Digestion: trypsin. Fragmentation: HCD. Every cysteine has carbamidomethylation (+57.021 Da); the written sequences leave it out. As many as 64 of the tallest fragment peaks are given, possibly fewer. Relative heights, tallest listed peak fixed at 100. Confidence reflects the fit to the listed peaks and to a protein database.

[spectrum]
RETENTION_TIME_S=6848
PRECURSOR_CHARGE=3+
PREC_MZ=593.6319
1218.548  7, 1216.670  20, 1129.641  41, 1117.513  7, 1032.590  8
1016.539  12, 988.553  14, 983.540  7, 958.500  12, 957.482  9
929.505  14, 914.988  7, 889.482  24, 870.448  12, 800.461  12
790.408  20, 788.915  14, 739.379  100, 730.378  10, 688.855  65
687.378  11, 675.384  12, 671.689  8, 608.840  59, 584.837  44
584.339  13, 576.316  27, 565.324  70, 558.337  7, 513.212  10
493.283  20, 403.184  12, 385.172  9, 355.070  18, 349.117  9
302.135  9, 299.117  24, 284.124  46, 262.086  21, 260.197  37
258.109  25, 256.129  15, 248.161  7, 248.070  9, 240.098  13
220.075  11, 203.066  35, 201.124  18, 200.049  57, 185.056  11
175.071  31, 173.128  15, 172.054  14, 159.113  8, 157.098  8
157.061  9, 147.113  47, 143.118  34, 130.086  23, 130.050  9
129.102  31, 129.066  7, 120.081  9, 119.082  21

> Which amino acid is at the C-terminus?
Residue: lysine (K).

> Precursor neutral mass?
1777.874 Da, obtained as 3 × (m/z − 1.00728).

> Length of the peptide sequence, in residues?
16 residues.

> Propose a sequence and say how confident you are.
DSVTCSPGMVRLSELK
Confidence: 0.99
Next best: none found

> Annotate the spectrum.
y1 147.113; y2 260.197; y9 1032.590; y10 1129.641; y10^2 565.324; y11 1216.670; y11^2 608.840; y12^2 688.855; y13^2 739.379; y14^2 788.915; b2 203.066; b3 302.135; b4 403.184; y1-18 129.102; y1-17 130.086; y13-18^2 730.378; b2-18 185.056; b3-18 284.124; b4-18 385.172; a2 175.071; internal-VT-28 173.128; internal-VT 201.124; internal-CS-28 220.075; internal-CS 248.070; internal-TC 262.086; internal-TCS 349.117

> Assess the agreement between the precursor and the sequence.
Calculated m/z: 593.6307; error: +2.0 ppm.

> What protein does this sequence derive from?
DnaJ homolog subfamily C member 1 (DNAJC1, Q96KC8), residues 376 to 391.

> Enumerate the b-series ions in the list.
b2, b3 and b4.

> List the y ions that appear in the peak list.
y1, y2, y9, y10, y11, y12, y13 and y14.